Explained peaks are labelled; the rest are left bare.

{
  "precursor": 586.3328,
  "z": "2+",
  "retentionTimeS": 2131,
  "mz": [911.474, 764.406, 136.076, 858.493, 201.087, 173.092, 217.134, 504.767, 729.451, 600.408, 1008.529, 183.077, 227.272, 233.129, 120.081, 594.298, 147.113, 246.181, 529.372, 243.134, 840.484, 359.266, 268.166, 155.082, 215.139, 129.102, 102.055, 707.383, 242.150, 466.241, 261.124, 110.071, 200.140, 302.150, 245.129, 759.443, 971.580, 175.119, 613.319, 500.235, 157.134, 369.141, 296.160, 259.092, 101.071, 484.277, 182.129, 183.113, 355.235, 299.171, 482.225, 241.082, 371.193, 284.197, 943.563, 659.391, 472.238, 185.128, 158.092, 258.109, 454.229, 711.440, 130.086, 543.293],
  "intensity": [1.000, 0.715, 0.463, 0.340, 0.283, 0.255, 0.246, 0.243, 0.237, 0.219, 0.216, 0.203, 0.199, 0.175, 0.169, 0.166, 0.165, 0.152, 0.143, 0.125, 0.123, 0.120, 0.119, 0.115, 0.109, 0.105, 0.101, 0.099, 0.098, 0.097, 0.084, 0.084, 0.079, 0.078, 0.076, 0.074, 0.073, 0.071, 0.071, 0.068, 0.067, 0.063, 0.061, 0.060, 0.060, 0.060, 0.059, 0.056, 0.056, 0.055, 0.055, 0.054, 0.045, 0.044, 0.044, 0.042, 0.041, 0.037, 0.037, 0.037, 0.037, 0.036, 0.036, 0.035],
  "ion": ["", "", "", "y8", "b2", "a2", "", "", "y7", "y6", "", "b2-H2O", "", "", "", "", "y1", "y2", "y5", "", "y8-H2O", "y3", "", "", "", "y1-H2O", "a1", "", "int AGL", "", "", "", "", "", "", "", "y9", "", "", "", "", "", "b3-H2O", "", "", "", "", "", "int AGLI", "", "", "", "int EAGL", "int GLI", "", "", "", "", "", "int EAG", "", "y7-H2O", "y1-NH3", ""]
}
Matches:
1. EAIEEAGLIVK	almost certain, 99%
Mods: none
Chemical formula: C52H90N12O18
Precursor mass error: +1.2 ppm
Intensity explained: 34%
Cleavages seen: 8 of 10
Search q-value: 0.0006
Measured neutral mass: 1170.651 Da
Probably mixed in: YPFGLQQYR, 2+, precursor 586.30. Ions: 175.119 is y1, 261.124 is b2, 466.241 is y3, 594.298 is y4, 707.383 is y5, 764.406 is y6, 911.474 is y7, 1008.529 is y8

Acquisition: The sample was digested using trypsin. The peptide ions were fragmented by HCD.